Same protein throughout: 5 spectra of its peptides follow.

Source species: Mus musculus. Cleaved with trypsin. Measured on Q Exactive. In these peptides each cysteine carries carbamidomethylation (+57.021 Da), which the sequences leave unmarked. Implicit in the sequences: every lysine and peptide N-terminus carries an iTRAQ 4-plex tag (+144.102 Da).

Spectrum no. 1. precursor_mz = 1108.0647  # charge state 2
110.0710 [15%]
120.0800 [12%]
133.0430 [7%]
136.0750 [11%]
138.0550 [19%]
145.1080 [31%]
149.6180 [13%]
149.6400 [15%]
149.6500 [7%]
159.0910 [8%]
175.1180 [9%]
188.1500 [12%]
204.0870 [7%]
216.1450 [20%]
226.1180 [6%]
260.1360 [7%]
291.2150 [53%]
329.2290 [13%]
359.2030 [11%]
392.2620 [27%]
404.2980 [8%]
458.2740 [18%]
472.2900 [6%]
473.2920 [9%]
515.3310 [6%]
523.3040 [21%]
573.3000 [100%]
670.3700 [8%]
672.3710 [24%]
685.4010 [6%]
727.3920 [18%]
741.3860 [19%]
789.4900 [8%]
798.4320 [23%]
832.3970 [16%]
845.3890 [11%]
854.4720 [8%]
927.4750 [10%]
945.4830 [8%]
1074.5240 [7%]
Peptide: ALEDVCIETIEAGFMTK 99%
What each peak is: 120.0800: Imm-F | 133.0430: Imm-C(cam) | 145.1080: intact tag | 188.1500: a1 | 216.1450: b1 | 291.2150: y1 | 329.2290: b2 | 392.2620: y2 | 458.2740: b3 | 523.3040: y3 | 573.3000: b4 | 670.3700: y4 | 672.3710: b5 | 727.3920: y5 | 798.4320: y6 | 832.3970: b6 | 927.4750: y7 | 945.4830: b7 | 1074.5240: b8

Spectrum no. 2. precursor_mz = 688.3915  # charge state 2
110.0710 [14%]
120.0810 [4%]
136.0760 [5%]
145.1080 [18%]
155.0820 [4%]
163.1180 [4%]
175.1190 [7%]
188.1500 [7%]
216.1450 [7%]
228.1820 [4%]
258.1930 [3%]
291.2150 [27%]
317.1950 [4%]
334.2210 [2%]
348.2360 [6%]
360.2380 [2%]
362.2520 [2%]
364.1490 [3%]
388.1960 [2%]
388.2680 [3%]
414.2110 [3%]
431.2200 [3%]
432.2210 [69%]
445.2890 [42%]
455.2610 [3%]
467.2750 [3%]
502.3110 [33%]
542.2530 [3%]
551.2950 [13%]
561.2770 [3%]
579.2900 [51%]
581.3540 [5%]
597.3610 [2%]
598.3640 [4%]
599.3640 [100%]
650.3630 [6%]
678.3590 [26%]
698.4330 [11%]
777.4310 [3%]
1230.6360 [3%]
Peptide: ATDFVVPGPGK 99%
What each peak is: 120.0810: Imm-F | 145.1080: intact tag | 155.0820: internal PG | 188.1500: a1 | 216.1450: b1 | 291.2150: y1 | 317.1950: b2 | 348.2360: y2 | 364.1490: internal TDF | 414.2110: b3-18 | 432.2210: b3 | 445.2890: y3 | 502.3110: y4 | 551.2950: a4 | 561.2770: b4-18 | 579.2900: b4 | 599.3640: y5 | 650.3630: a5 | 678.3590: b5 | 698.4330: y6 | 777.4310: b6

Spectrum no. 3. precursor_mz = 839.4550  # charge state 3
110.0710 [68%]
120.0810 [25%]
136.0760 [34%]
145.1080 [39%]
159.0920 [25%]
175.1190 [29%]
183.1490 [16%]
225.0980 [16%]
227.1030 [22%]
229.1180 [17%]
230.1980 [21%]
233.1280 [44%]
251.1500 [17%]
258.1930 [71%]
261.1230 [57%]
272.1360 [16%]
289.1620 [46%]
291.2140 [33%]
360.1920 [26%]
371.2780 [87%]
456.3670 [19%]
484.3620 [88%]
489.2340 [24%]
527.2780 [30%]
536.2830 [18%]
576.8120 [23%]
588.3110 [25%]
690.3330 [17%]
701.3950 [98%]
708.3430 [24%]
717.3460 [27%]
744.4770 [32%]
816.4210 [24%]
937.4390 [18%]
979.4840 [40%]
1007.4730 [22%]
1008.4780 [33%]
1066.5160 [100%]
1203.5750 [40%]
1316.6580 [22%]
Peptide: LILPYVELDLHSYDLGIENR 99%
What each peak is: 110.0710: Imm-H | 136.0760: Imm-Y | 145.1080: intact tag | 175.1190: y1 | 225.0980: internal HS | 229.1180: internal VE | 230.1980: a1 | 233.1280: internal PY-28 | 251.1500: internal LH | 258.1930: b1 | 261.1230: internal PY | 272.1360: y2-17 | 289.1620: y2 | 360.1920: internal PYV | 371.2780: b2 | 456.3670: a3 | 484.3620: b3 | 489.2340: internal PYVE | 588.3110: y5 | 701.3950: y6 | 717.3460: internal PYVELD | 744.4770: b5 | 816.4210: y7 | 979.4840: y8 | 1066.5160: y9 | 1203.5750: y10 | 1316.6580: y11

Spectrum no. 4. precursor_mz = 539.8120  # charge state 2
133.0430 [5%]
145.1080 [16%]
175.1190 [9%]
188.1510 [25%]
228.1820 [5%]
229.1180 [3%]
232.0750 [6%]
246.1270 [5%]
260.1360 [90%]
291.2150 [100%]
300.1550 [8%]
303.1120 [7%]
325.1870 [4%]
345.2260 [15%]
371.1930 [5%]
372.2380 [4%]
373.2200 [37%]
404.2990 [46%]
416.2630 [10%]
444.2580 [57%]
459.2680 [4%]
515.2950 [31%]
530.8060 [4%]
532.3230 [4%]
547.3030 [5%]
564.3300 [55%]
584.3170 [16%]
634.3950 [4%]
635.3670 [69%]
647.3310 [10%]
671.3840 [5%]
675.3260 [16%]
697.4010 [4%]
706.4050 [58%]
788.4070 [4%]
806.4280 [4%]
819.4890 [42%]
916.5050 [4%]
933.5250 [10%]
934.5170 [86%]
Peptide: DLAACIK 99%
What each peak is: 133.0430: Imm-C(cam) | 145.1080: intact tag | 232.0750: internal AC | 260.1360: b1 | 291.2150: y1 | 303.1120: internal AAC | 345.2260: a2 | 373.2200: b2 | 404.2990: y2 | 416.2630: a3 | 444.2580: b3 | 515.2950: b4 | 530.8060: precursor-18(2+) | 547.3030: y3-17 | 564.3300: y3 | 635.3670: y4 | 647.3310: a5 | 675.3260: b5 | 706.4050: y5 | 788.4070: b6 | 819.4890: y6

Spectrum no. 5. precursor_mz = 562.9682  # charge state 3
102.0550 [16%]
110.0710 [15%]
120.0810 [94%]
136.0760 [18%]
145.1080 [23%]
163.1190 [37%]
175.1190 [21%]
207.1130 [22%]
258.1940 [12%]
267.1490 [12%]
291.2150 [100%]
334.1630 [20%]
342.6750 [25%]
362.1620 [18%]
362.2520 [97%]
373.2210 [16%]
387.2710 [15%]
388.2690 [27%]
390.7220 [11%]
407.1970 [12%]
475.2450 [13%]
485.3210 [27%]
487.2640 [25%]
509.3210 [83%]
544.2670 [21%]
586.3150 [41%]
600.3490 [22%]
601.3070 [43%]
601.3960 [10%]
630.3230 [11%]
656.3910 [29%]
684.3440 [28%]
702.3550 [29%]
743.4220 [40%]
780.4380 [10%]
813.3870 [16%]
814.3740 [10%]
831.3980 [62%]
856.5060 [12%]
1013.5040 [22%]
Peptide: LDNNTELSFFAK 99%
What each peak is: 102.0550: Imm-E | 120.0810: Imm-F | 145.1080: intact tag | 258.1940: b1 | 291.2150: y1 | 362.2520: y2 | 373.2210: b2 | 487.2640: b3 | 509.3210: y3 | 601.3070: b4 | 656.3910: y4 | 684.3440: b5-18 | 702.3550: b5 | 743.4220: y5 | 813.3870: b6-18 | 814.3740: b6-17 | 831.3980: b6 | 856.5060: y6 | 1013.5040: b8-18

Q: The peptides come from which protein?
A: Isocitrate dehydrogenase [NADP] cytoplasmic (Idh1, O88844).

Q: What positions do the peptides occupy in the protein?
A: LILPYVELDLHSYDLGIENR (30-49), ATDFVVPGPGK (141-151), LDNNTELSFFAK (346-357), ALEDVCIETIEAGFMTK (358-374), DLAACIK (375-381).

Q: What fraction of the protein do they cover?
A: 67 of 414 residues covered (16%).